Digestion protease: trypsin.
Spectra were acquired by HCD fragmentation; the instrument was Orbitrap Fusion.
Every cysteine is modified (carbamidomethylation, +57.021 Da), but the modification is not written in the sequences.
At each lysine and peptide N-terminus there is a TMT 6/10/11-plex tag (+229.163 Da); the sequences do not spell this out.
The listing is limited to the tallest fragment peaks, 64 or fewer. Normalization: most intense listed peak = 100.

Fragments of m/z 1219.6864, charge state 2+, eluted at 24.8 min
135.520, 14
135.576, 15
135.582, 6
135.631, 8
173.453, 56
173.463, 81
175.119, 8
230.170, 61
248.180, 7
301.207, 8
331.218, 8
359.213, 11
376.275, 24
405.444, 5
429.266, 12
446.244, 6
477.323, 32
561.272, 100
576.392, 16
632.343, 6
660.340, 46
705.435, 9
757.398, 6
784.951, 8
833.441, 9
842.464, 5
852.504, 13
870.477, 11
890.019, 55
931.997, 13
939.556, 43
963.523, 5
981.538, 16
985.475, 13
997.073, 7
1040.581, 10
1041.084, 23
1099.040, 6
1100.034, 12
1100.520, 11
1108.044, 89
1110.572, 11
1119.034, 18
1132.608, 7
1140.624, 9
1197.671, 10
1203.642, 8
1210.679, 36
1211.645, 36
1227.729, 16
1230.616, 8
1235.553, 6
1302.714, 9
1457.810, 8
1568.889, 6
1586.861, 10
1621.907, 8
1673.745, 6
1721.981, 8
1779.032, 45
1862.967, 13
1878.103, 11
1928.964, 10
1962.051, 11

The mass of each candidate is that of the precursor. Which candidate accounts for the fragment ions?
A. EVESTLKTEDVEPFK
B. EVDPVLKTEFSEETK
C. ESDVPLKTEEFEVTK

Candidate C. Matched b and y fragment ions: 4 for A, 6 for B and 27 for C.

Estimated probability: 99%
Fragment ions:
ion	m/z
y(1)+ +K	376.275
y(2)+ +T	477.323
y(3)+ +V	576.392
y(4)+ +E	705.435
y(5)+ +F	852.504
y(6)+ +E	981.538
y(8)+ +TE	1211.645
y(9)+ +K	1568.889
y(9)++	784.951
y(11)+ +PL	1779.032
y(11)++	890.019
y(12)+ +V	1878.103
y(12)++	939.556
y(13)++ +D	997.073
y(14)++ +S	1040.581
b(1)+ +E	359.213
b(2)+ +S	446.244
b(3)+ +D	561.272
b(4)+ +V	660.340
b(5)+ +P	757.398
b(6)+ +L	870.477
b(7)+ +K	1227.729
b(9)+ +TE	1457.810
b(10)+ +E	1586.861
b(12)+ +FE	1862.967
b(12)++	931.997
b(13)+ +V	1962.051
y(6)-H2O+	963.523
a(1)+	331.218
a(4)+	632.343
prec-H2O++	1210.679
tag ion	230.170
y(14)++ 13C	1041.084